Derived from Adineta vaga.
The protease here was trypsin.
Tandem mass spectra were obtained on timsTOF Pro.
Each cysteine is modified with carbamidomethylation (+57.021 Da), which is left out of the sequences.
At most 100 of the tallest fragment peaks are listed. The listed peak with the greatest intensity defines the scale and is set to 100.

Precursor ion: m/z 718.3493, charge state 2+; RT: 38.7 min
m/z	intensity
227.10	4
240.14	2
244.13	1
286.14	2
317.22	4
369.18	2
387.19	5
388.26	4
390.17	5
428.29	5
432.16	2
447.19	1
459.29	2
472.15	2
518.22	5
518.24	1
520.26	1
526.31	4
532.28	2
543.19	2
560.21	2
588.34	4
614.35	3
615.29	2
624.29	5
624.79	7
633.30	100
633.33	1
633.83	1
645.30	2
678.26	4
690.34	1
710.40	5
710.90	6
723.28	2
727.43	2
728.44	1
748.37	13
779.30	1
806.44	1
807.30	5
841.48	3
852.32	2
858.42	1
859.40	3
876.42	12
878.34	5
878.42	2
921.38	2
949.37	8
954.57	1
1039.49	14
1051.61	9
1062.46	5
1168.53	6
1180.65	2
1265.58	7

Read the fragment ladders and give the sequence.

The precursor ion (m/z 718.3493, charge 2+) has a neutral mass of 1434.684 Da.

Start at 19.018 (water plus a proton) and follow the y series from the C-terminus:
y 317.22: +298.20 = an unresolved gap
y 388.26: +71.04 = A
y 459.29: +71.03 = A
y 588.34: +129.05 = E
y 748.37: +160.03 = C(+57.02)
y 876.42: +128.05 = Q
y 1039.49: +163.07 = Y
y 1168.53: +129.04 = E
y 1265.58: +97.05 = P
Step from the final y ion to the whole peptide (MH+): 170.11 = a gap (could be A + V, or G + L/I, in either order)

These singly charged ions give only part of the sequence: [gap 170.11]PEYQCEAA[gap 298.20].

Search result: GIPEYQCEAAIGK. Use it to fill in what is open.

The gap of 170.11 is GI, calculated 170.106.
The gap of 298.20 is IGK, calculated 298.200.
Calculated mass 1434.681 Da; observed 1434.684 Da.

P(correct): 0.99
Peak assignments:
  633.30 y11^2
  1039.49 y9
  748.37 y7
  876.42 y8
  624.79 y11-H2O^2 13C
  1265.58 y11
  1168.53 y10
  390.17 int(PEY)
  807.30 int(PEYQCE)
  624.29 y11-H2O^2
  518.22 int(PEYQ)
  227.10 int(PE)
  588.34 y6
  678.26 int(PEYQC)
  388.26 y4
  317.22 y3
  859.40 y8-NH3
  432.16 int(CEAA)
  459.29 y5
  858.42 y8-H2O